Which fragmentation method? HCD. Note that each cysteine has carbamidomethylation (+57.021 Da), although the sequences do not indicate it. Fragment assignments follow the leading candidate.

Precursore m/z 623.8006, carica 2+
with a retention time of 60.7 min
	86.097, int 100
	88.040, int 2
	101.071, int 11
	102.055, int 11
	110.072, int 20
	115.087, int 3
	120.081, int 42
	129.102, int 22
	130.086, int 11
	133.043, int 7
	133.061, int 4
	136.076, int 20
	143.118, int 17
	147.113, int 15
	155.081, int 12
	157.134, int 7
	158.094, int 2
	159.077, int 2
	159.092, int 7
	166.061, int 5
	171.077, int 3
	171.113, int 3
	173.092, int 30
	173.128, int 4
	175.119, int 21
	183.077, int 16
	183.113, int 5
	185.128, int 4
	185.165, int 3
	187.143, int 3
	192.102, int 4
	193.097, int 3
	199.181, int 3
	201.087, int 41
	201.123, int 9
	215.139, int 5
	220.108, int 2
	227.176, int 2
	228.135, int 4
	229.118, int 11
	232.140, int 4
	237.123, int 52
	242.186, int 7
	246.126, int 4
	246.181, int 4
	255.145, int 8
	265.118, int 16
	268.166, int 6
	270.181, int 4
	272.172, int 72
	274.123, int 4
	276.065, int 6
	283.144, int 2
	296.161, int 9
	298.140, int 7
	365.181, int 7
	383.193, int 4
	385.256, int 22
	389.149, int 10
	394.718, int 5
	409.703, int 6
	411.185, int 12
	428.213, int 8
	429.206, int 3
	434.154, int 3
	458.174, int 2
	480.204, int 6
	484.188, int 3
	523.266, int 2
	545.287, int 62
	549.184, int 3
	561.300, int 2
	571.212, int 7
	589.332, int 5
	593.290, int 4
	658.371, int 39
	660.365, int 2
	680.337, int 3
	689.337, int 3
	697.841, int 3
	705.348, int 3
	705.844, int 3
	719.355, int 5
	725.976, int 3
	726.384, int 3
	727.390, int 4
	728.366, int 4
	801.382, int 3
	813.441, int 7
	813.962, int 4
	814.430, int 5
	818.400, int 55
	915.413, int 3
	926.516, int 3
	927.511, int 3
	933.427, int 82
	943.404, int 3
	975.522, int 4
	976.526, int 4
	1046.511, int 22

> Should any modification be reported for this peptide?
None.

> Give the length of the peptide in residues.
The peptide has 10 residues.

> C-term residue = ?
R, arginine.

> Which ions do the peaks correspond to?
175.119 is y1 +R | 272.172 is y2 +P | 385.256 is y3 +I | 545.287 is y4 +C | 658.371 is y5 +L | 818.400 is y6 +C | 409.703 is y6(2+) | 933.427 is y7 +D | 1046.511 is y8 +L | 201.087 is b2 +EA | 158.094 is y1-NH3 | 255.145 is y2-NH3 | 801.382 is y6-NH3 | 915.413 is y7-H2O | 183.077 is b2-H2O | 296.161 is b3-H2O | 411.185 is b4-H2O | 102.055 is a1 | 173.092 is a2 | 157.134 is int. AL-CO | 185.128 is int. AL | 201.123 is int. LD-CO | 229.118 is int. LD | 246.126 is int. CL-CO | 274.123 is int. CL | 276.065 is int. DC | 389.149 is int. LDC | 434.154 is int. CLC | 86.097 is imm. L/I | 88.040 is imm. D | 133.043 is imm. C(cam)

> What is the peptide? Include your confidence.
EALDCLCIPR
Confidence: very high